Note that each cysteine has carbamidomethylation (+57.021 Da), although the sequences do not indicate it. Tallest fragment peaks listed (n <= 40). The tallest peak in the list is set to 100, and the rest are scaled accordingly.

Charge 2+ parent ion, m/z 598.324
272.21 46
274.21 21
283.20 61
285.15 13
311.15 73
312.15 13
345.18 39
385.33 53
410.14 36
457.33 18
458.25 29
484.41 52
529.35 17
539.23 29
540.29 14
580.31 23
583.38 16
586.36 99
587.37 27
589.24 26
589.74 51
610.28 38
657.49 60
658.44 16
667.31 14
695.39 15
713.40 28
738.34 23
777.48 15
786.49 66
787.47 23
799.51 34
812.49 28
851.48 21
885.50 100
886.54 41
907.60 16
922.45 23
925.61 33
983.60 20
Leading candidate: YFVEAGALAVR [almost certain]
Modified residues: none
Formula: C56H86N14O15
Share of listed intensity explained: 65%
Cleavages seen: 8 of 10
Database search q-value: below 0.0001
Protein: T-complex protein 1 subunit alpha (AB1Y20_007329, A0AB34IV01)
Order not shown by the fragments: Y1-F2, V10-R11
What each peak is:
- 274.21: y2+
- 345.18: y3+
- 458.25: y4+
- 529.35: y5+
- 586.36: y6+
- 657.49: y7+
- 786.49: y8+
- 885.50: y9+
- 311.15: b2+
- 410.14: b3+
- 539.23: b4+
- 610.28: b5+
- 667.31: b6+
- 738.34: b7+
- 851.48: b8+
- 922.45: b9+
- 283.20: a2+
- 589.24: precursor-H2O++
- 540.29: b4+ isotope
- 587.37: y6+ isotope
- 658.44: y7+ isotope
- 787.47: y8+ isotope
- 886.54: y9+ isotope

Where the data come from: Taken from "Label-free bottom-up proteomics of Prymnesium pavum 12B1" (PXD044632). The sample was obtained from Prymnesium parvum. Conditions of this sample: strain: 12B1; material: lyophilized cell pellet; extract: tryptic peptides (urea/SDS lysate). Proteins were digested with trypsin. Recorded with CID fragmentation (instrument: Orbitrap Fusion). Fragments were measured at unit resolution, so match them within 0.5 m/z.